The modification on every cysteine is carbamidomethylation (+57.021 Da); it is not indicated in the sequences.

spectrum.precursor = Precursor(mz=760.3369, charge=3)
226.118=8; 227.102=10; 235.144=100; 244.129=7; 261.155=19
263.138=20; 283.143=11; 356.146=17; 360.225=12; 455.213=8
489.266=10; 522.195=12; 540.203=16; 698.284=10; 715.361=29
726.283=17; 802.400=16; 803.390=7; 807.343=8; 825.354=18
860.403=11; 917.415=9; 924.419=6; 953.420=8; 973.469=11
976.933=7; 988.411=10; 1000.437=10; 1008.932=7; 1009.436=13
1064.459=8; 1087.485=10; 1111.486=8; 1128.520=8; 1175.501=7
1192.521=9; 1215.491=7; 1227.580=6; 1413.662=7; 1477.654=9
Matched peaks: internal PE = 227.102; a2 = 235.144; y2-NH3 = 244.129; y2 = 261.155; b2 = 263.138; internal PEE = 356.146; y3 = 360.225; internal PEEV = 455.213; y4 = 489.266; y6 = 715.361; y7 = 802.400; y8 = 917.415; y17-CH4SO++ = 976.933; b8 = 988.411; y17-NH3++ = 1000.437; y17++ = 1008.932; y17++ isotope = 1009.436; y9 = 1064.459; b9 = 1087.485; y10-CH4SO = 1128.520; y10-NH3 = 1175.501; y10 = 1192.521; y11-CH4SO = 1227.580; y12-CH4SO = 1413.662; y12 = 1477.654
Top candidate: YVEDASHWVQM[+15.9949]DSPEEVNK
Confidence: 99%
Mods: oxidation on M11; Molecular formula: C98H143N25O36S; Precursor error: +1.8 ppm; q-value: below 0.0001; Source protein: EPHX4 (MEDL_55303, A0A8S3ULQ1); Residues: 302-320; Organism: Mytilus edulis; Residues the ladder does not order: Y1-V2, E3-H7, P14-E15, N18-K19

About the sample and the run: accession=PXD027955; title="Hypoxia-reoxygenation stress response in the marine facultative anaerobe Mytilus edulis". Species: Mytilus edulis. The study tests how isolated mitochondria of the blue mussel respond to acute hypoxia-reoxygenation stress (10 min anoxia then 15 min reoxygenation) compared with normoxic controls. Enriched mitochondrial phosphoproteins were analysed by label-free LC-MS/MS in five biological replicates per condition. Experimental condition: material: digestive gland mitochondria; extract: phosphoprotein enrichment; treatment: normoxic control. Proteolytic enzyme: trypsin. Note that the instrument was Q Exactive.